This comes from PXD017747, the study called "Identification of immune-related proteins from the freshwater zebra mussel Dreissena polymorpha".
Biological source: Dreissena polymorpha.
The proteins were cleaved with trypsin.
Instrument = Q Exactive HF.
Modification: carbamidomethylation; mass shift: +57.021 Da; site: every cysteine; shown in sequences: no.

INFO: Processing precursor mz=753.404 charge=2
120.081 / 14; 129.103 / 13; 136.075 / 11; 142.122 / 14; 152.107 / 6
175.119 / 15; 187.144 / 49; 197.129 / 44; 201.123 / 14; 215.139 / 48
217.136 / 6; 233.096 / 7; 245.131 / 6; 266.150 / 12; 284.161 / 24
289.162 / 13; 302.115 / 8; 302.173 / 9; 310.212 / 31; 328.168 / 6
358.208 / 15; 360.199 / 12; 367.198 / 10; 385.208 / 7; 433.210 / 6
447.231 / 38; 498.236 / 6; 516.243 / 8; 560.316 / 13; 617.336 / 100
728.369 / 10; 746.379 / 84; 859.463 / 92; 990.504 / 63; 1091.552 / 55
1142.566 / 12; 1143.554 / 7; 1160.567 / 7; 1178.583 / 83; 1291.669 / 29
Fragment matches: 617.336 [y7], 859.463 [y9], 746.379 [y8], 1178.583 [y12], 990.504 [y10], 1091.552 [y11], 187.144 [a2], 215.139 [b2], 197.129 [b2-H2O], 447.231 [y5], 310.212 [b3-H2O], 1291.669 [y13], 284.161 [int(TLS-H2O)], 175.119 [y1], 201.123 [int(LS)], 560.316 [y6], 289.162 [y3], 360.199 [y4], 728.369 [y8-H2O], 302.173 [int(TLS)], 233.096 [int(TM)], 1160.567 [y12-H2O], 433.210 [int(LSTM)], 217.136 [int(ML-CO)], 245.131 [int(ML)]
Possible sequences: {"LTLSTMLEGLSAGGR": "99%"}
Formula: C63H112N18O22S | Calculated monoisotopic mass: 1504.7919 Da | Protein match: Voltage-dependent anion-selective channel protein 2 (DPMN_181893, A0A9D4DEK2) | Position in protein: 256-270 | Residues whose order the peaks leave open: L1-T2